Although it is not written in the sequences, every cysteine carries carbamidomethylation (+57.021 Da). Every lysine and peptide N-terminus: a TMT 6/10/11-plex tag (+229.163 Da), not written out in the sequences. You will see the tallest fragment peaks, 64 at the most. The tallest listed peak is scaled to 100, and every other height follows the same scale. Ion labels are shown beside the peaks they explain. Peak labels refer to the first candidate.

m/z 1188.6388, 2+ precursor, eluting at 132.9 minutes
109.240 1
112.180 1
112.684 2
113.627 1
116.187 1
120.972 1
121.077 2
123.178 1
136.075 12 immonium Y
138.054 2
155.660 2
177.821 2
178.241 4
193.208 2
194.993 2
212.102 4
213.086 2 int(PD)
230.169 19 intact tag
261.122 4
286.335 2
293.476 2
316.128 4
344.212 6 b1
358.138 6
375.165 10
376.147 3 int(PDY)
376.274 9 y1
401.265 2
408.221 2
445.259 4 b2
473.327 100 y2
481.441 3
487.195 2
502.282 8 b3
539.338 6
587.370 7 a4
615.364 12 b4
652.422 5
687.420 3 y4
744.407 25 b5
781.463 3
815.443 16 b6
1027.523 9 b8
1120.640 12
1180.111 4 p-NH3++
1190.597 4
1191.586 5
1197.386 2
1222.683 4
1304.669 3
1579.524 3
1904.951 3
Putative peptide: NTGIEAPDYLATVDVDPK
Est. probability: 99%
Elemental formula: C100[13C]8H172N22[15N]2O35
Theoretical neutral mass: 2375.2626 Da
Error: +0.2 ppm
Share of listed intensity explained: 67%
Observed mass: 2375.263 Da

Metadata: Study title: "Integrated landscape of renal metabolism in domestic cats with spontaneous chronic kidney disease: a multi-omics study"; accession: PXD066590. The sample originates from Felis catus. Experimental condition: material: kidney cortex. The protease used was trypsin. Mass spectrometer: Orbitrap Fusion Lumos.